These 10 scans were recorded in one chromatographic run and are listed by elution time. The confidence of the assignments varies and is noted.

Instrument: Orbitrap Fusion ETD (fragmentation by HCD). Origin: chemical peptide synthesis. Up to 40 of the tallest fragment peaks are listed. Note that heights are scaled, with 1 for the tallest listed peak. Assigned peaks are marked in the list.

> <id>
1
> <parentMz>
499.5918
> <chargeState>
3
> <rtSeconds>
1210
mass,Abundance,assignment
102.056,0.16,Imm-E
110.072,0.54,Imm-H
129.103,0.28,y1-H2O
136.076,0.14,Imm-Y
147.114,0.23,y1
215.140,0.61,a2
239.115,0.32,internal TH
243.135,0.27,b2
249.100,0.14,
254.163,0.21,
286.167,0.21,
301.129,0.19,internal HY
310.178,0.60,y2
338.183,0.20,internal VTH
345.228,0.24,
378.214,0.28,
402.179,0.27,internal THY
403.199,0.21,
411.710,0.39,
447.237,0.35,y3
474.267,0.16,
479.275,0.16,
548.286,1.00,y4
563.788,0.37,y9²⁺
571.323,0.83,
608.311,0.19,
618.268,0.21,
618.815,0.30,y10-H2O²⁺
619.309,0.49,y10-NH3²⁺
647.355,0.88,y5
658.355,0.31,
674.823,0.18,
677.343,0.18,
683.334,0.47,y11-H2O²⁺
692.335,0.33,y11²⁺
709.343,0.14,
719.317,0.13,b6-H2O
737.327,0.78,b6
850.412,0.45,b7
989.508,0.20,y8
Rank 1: LEQHDNIVTHYK (99%)
Chemical formula: C66H101N19O21
Precursor error: +7.8 ppm
Residues whose order the peaks leave open: D5-N6

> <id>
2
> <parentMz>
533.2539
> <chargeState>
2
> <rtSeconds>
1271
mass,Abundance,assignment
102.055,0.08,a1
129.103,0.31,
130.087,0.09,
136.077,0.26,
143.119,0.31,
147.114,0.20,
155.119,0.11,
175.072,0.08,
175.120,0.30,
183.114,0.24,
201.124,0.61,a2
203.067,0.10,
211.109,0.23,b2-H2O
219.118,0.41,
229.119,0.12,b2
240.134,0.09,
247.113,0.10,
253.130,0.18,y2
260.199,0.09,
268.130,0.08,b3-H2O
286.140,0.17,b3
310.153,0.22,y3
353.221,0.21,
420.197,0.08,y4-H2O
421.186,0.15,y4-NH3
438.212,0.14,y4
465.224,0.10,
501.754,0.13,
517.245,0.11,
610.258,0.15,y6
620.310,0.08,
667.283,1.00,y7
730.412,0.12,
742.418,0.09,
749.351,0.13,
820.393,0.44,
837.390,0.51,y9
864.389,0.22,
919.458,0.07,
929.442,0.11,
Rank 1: EVGIGGDQGPH (99%)
Chemical formula: C44H68N14O17
Precursor error: +4.3 ppm
Residues whose order the peaks leave open: E1-V2, G6-D7, P10-H11

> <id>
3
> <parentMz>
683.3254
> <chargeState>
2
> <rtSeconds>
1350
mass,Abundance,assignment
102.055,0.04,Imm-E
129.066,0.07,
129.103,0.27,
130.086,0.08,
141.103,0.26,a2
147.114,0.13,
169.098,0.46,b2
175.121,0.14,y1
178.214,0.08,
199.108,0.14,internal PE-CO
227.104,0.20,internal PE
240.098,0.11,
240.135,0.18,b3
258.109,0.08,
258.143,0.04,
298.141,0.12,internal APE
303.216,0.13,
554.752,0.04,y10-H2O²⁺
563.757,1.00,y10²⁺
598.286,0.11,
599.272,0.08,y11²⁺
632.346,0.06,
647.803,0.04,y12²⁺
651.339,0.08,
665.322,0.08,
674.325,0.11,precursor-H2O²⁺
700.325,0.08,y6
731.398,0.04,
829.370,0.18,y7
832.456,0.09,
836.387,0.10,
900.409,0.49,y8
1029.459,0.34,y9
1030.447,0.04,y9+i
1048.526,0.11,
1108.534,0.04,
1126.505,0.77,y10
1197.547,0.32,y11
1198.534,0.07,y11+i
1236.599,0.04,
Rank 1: APAPEAED[-18.0106]EEVAR (40%); else APAPEAEDEE[-18.0106]VAR (25%); else APAPEAEDE[-18.0106]EVAR (20%)

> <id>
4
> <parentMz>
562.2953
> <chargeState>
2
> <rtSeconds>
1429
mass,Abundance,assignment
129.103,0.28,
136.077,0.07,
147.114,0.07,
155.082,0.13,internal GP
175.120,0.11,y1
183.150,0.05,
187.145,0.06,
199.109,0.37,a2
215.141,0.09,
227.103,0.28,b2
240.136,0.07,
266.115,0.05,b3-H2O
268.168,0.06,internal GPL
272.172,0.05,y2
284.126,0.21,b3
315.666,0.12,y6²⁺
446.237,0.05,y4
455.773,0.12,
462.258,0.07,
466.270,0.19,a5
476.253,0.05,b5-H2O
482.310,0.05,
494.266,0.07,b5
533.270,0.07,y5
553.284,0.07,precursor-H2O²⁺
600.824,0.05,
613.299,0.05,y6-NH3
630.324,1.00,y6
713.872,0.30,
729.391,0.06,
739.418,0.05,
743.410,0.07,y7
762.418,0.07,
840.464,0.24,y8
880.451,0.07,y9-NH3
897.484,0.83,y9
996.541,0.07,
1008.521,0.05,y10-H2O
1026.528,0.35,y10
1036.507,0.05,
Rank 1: PEGPLPSSSPR (99%)
Chemical formula: C48H78N14O17
Precursor error: +8.1 ppm
Residues whose order the peaks leave open: none

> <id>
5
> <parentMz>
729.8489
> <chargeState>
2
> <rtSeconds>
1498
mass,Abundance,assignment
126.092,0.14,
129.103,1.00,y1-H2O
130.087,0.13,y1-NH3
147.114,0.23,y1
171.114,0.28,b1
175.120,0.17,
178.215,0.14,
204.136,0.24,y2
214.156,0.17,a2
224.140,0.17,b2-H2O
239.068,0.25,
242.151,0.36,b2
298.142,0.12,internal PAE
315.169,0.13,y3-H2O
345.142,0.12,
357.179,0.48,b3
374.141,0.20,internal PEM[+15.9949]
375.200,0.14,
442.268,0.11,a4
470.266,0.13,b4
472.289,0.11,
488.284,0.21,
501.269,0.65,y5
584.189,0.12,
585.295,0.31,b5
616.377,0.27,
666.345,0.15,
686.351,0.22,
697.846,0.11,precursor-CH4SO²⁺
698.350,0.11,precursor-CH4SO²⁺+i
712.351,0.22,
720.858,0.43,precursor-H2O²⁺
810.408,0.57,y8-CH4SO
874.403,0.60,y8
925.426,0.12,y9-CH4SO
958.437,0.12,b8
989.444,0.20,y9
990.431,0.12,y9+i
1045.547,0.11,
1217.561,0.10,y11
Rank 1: [+42.0106]-KADLDPEM[+15.9949]PAEGK (85%)
Chemical formula: C61H99N15O24S
Precursor error: +8.5 ppm
Residues whose order the peaks leave open: P6-M8, P9-E11

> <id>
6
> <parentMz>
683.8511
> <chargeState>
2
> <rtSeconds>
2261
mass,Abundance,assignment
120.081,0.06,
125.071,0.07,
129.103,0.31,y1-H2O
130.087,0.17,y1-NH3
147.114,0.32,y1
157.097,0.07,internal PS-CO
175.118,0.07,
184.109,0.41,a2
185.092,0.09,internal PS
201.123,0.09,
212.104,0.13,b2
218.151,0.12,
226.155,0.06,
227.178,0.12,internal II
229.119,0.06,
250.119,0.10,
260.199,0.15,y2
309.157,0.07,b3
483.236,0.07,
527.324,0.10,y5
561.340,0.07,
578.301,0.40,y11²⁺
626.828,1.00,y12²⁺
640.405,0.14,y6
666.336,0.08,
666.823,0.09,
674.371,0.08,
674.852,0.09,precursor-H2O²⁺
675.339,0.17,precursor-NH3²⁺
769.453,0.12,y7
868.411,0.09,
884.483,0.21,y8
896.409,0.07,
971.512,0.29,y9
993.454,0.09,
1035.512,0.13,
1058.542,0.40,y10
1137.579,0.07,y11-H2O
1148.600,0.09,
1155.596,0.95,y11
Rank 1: NPPSSDELD[-18.0106]GIIK (85%)
Chemical formula: C59H95N15O22
Precursor error: +7.3 ppm
Residues whose order the peaks leave open: D9-I11

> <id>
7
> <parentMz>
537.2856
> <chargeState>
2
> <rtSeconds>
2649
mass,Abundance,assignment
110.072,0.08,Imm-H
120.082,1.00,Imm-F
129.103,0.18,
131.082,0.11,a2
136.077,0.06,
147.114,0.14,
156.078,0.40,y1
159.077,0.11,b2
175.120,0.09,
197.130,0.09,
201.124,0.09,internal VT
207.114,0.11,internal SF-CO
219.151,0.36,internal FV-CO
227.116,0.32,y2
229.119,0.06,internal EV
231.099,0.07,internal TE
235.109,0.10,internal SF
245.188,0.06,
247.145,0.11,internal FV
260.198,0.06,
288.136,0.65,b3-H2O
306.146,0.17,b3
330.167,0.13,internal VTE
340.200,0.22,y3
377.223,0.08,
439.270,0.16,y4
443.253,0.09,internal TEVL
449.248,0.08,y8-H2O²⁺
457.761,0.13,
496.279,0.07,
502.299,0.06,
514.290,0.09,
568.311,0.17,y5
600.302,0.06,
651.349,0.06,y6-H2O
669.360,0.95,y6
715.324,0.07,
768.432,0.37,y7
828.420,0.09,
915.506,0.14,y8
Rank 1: ASFVTEVLAH (90%)
Chemical formula: C49H76N12O15
Precursor error: +1.2 ppm
Residues whose order the peaks leave open: A1-S2

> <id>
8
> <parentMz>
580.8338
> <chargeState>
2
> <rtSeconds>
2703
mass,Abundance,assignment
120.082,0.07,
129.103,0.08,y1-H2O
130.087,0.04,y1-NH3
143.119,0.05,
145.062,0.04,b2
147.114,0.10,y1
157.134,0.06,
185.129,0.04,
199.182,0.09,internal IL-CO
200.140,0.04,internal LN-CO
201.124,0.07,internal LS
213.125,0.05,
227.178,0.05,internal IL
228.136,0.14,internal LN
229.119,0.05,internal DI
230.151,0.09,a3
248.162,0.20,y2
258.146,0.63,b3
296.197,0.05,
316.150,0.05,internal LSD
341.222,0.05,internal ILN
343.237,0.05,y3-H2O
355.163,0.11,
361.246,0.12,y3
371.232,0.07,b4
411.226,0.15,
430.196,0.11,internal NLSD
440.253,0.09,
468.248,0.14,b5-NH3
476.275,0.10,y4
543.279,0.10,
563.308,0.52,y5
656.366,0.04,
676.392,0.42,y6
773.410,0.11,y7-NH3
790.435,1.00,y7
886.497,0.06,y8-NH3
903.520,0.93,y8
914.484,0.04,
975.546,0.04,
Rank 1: SGILNLSDITK (99%)
Chemical formula: C50H89N13O18
Precursor error: +7.1 ppm
Residues whose order the peaks leave open: S1-G2

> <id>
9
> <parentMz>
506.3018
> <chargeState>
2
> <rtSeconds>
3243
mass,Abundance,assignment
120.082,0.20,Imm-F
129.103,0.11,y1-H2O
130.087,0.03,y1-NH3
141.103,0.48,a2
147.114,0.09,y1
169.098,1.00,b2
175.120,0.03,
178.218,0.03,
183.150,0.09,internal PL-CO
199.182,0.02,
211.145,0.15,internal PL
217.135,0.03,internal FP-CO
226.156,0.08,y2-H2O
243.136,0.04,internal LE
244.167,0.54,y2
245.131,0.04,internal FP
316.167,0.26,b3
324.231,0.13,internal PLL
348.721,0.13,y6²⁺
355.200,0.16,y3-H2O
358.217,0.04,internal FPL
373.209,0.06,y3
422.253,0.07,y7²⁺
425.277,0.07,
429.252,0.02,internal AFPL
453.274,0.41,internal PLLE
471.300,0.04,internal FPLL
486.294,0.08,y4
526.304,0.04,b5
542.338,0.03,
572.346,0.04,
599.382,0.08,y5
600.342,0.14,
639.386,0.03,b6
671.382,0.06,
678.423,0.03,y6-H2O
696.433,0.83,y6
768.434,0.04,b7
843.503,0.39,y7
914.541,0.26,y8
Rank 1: PAFPLLEPK (99%)
Chemical formula: C50H78N10O12
Precursor error: +8.9 ppm
Residues whose order the peaks leave open: none

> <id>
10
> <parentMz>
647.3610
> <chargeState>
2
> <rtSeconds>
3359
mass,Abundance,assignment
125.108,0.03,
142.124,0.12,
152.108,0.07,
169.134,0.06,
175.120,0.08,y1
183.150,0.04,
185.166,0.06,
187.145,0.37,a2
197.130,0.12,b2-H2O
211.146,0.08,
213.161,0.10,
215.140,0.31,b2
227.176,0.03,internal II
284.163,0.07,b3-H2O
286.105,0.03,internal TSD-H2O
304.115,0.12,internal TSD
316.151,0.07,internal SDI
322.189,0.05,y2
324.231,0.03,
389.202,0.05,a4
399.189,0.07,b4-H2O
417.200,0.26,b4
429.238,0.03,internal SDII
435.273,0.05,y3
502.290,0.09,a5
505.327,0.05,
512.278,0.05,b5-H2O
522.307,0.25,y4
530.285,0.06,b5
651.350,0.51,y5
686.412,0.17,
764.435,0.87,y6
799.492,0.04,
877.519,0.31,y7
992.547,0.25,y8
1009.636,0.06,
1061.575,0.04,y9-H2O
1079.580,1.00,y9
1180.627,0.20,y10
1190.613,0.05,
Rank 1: LTSDIIESIFR (99%)
Chemical formula: C58H96N14O19
Precursor error: +7.6 ppm
Residues whose order the peaks leave open: none